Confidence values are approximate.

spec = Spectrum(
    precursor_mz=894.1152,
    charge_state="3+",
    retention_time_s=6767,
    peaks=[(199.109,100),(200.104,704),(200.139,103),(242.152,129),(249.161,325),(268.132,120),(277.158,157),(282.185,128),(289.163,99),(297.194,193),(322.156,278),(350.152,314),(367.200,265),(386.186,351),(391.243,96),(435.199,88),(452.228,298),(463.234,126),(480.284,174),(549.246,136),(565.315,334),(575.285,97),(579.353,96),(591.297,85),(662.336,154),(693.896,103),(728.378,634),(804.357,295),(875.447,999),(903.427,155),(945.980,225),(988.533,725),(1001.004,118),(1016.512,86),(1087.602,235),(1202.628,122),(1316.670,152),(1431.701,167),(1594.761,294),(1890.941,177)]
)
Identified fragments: 289.16 is y(2) | 452.23 is y(3) | 565.32 is y(4) | 728.38 is y(5) | 875.45 is y(6) | 988.53 is y(7) | 1087.60 is y(8) | 1202.63 is y(9) | 1316.67 is y(10) | 1431.70 is y(11) | 1594.76 is y(12) | 1890.94 is y(15) | 945.98 is y(15)²⁺ | 200.10 is b(2) | 386.19 is b(3) | 549.25 is b(4) | 662.34 is b(5) | 435.20 is y(3)-NH3 | 1001.00 is y(16)-H2O²⁺ | 200.14 is AK internal | 242.15 is LQ internal | 249.16 is YL-CO internal | 277.16 is YL internal | 297.19 is PAK internal | 322.16 is WY-CO internal | 350.15 is WY internal | 463.23 is WYL internal | 575.29 is PAKYD internal | 591.30 is QWYL internal
Peptide call: AQWYLQPAKYDNDVLFYIYNR (0.99)
Molecular formula: C128H178N30O34; Monoisotopic mass: 2679.3122 Da; Error: +4.3 ppm; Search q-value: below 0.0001; Measured neutral mass: 2679.324 Da; Residues the ladder does not order: A1-Q2, P7-K9, N20-R21

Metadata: Material from Bombyx mori was analysed. Conditions of this sample: material: whole animal; time: egg, freshly laid (white); stage: egg. The peptides result from digestion with trypsin. Tandem mass spectra were obtained on Orbitrap Exploris 480 by means of HCD fragmentation.